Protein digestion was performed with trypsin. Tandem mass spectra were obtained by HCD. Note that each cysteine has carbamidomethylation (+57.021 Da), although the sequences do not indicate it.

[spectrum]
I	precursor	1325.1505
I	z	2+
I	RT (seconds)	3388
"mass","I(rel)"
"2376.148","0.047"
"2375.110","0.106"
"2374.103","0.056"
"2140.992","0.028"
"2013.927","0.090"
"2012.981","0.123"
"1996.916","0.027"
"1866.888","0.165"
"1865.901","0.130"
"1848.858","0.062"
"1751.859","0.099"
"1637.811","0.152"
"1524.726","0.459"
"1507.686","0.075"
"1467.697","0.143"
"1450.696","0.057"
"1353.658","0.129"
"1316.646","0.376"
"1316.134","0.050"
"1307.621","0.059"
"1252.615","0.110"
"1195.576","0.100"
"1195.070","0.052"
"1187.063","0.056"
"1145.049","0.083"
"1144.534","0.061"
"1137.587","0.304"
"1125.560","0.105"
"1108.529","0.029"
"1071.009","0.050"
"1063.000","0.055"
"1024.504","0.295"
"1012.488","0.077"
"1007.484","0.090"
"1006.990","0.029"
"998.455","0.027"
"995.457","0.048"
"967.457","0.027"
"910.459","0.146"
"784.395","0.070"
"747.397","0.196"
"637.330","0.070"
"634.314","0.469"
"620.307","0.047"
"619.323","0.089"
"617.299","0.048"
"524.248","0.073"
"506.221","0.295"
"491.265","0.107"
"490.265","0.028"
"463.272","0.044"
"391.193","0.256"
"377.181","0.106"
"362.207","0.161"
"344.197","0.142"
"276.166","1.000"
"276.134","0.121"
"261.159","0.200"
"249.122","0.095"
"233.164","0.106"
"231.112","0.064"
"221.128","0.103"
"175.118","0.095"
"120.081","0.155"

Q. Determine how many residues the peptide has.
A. 22 residues in total.

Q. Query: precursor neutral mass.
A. Evaluating 2 × (m/z − 1.00728) gives 2648.286 Da.

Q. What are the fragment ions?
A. 175.118 is y1 +R, 276.166 is y2 +T, 391.193 is y3 +D, 506.221 is y4 +D, 634.314 is y5 +K, 747.397 is y6 +I, 910.459 is y7 +Y, 1024.504 is y8 +N, 1137.587 is y9 +I, 1252.615 is y10 +D, 1353.658 is y11 +T, 1467.697 is y12 +N, 1524.726 is y13 +G, 1637.811 is y14 +L, 1751.859 is y15 +N, 1865.901 is y16 +N, 2012.981 is y17 +F, 1006.990 is y17²⁺, 1071.009 is y18²⁺ +Q, 1195.070 is y20²⁺ +TF, 261.159 is b2 +LF, 362.207 is b3 +T, 637.330 is b5 +FQ, 784.395 is b6 +F, 1012.488 is b8 +NN, 1125.560 is b9 +L, 2374.103 is b20, 1007.484 is y8-NH3, 1507.686 is y13-NH3, 1848.858 is y16-NH3, 344.197 is b3-H2O, 491.265 is b4-H2O, 619.323 is b5-H2O, 620.307 is b5-NH3, 995.457 is b8-NH3, 233.164 is a2, 1316.134 is parent-H2O²⁺, 1316.646 is parent-NH3²⁺, 221.128 is internal FT-CO, 231.112 is internal FT-H2O, 249.122 is internal FT, 276.134 is internal FQ, 377.181 is internal TFQ, 524.248 is internal FTFQ, 120.081 is imm(F), 1195.576 is y20²⁺ iso1, 2375.110 is b20 iso1

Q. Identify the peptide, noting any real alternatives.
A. LFTFQFNNLGNTDINYIKDDTR [firm]

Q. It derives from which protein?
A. Ubiquitin carboxyl-terminal hydrolase 15 (USP15, Q9Y4E8), residues 711 to 732.

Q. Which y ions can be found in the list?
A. y1, y2, y3, y4, y5, y6, y7, y8, y9, y10, y11, y12, y13, y14, y15, y16, y17, y18 and y20.